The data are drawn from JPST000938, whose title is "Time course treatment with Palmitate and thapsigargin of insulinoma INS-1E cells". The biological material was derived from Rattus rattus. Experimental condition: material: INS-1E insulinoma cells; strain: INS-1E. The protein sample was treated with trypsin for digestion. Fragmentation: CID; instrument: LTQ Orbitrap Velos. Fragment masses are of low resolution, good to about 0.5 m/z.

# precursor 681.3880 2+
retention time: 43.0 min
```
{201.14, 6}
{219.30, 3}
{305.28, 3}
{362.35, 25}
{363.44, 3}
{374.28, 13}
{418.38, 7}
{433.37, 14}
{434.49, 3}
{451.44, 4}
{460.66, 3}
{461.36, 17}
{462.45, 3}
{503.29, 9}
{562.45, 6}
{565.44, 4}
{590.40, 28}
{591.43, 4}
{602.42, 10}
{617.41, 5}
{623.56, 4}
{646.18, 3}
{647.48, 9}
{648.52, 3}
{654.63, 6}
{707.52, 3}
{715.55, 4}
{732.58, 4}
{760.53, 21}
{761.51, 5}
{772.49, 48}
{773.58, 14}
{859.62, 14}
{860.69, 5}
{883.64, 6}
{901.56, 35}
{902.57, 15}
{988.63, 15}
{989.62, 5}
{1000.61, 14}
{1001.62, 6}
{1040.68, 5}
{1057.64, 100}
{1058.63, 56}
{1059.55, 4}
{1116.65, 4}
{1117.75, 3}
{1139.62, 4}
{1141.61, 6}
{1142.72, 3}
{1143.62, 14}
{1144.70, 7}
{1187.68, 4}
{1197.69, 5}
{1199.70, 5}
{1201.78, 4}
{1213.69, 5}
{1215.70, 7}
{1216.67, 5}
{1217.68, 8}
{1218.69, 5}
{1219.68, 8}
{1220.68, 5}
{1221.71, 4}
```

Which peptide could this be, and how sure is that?
(+304.21)-GVEGLVEQAR (confidence 99%)

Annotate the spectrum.
ion	m/z
y(7)	772.49
y(8)	901.56
b(3)	590.40
b(1)	362.35
b(5)	760.53
b(2)	461.36
b(7)	988.63
y(8) M+1	902.57
a(2)	433.37
y(7) M+1	773.58
b(6)	859.62
y(9)	1000.61
y(3)	374.28
y(5)	602.42
b(4)	647.48
y(4)	503.29
a(3)	562.45
y(9) M+1	1001.62
b(6) M+1	860.69
b(7) M+1	989.62
b(5) M+1	761.51
b(9)	1187.68
y(6)	715.55
y(8)^2	451.44
b(8)	1116.65
b(3) M+1	591.43
b(4) M+1	648.52
b(8) M+1	1117.75
b(2) M+1	462.45
b(1) M+1	363.44